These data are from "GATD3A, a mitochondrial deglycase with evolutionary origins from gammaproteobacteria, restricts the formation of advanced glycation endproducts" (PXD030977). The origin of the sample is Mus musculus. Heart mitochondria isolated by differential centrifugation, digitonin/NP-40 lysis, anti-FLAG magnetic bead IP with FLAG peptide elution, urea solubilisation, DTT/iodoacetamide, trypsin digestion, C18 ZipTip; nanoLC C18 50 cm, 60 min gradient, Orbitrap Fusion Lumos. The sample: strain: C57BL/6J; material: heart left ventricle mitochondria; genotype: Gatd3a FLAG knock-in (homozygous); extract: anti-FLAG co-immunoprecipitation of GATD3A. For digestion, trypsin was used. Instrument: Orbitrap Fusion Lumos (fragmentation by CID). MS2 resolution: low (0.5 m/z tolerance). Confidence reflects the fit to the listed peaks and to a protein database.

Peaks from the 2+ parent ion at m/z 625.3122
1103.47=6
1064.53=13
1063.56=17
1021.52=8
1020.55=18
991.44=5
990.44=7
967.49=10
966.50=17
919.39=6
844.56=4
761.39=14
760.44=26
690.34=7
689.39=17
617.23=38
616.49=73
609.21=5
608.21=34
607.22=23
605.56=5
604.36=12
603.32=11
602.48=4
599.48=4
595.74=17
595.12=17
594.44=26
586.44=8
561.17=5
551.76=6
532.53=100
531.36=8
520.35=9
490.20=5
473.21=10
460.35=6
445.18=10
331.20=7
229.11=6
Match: unknown
Observed mass: 1248.610 Da